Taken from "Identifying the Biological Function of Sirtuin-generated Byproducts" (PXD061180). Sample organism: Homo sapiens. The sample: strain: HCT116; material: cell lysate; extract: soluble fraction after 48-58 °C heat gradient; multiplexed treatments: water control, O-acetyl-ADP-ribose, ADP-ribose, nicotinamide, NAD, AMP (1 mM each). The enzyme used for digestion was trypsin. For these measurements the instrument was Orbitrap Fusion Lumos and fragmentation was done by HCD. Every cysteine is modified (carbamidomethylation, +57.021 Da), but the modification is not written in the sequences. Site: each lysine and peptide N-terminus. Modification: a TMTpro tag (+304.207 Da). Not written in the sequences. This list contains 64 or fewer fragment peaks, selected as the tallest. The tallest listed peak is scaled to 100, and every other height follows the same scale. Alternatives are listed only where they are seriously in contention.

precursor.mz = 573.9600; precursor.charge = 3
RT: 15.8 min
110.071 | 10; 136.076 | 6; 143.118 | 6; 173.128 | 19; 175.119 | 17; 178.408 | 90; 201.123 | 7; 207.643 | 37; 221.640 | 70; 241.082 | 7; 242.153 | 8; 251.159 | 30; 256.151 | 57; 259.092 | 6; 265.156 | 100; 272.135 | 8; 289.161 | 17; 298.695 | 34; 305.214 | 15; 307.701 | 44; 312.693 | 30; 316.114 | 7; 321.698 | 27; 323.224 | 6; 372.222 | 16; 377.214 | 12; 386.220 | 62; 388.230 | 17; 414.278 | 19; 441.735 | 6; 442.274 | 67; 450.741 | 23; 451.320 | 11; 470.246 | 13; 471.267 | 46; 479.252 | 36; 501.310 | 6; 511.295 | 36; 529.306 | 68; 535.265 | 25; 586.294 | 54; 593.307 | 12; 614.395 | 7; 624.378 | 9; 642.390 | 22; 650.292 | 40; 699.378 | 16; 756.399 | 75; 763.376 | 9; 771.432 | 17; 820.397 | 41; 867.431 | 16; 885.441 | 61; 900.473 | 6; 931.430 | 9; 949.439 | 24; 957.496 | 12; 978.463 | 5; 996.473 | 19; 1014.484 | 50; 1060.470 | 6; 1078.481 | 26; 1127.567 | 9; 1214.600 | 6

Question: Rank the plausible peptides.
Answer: HSLEEGLDM(ox)VNR (almost certain)

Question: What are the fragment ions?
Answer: 110.07 is immonium H; 173.13 is int SL-CO; 175.12 is y1; 201.12 is int SL; 221.64 is b1^2; 241.08 is int EE-H2O; 256.15 is b2-H2O^2; 259.09 is int EE; 265.16 is b2^2; 272.14 is y2-NH3; 289.16 is y2; 305.21 is whole tag; 312.69 is b3-H2O^2; 316.11 is int EEG; 321.70 is b3^2; 377.21 is b4-H2O^2; 386.22 is b4^2; 388.23 is y3; 414.28 is a1; 441.74 is b5-H2O^2; 442.27 is b1; 450.74 is b5^2; 470.25 is b6-H2O^2; 471.27 is y4-CH4SO; 479.25 is b6^2; 501.31 is a2; 511.30 is b2-H2O; 529.31 is b2; 535.27 is y4; 586.29 is y5-CH4SO; 593.31 is b8^2; 614.40 is a3; 624.38 is b3-H2O; 642.39 is b3; 650.29 is y5; 699.38 is y6-CH4SO; 756.40 is y7-CH4SO; 763.38 is y6; 771.43 is b4; 820.40 is y7; 885.44 is y8-CH4SO; 900.47 is b5; 931.43 is y8-H2O; 949.44 is y8; 957.50 is b6; 1014.48 is y9-CH4SO; 1060.47 is y9-H2O; 1078.48 is y9; 1127.57 is y10-CH4SO; 1214.60 is y11-CH4SO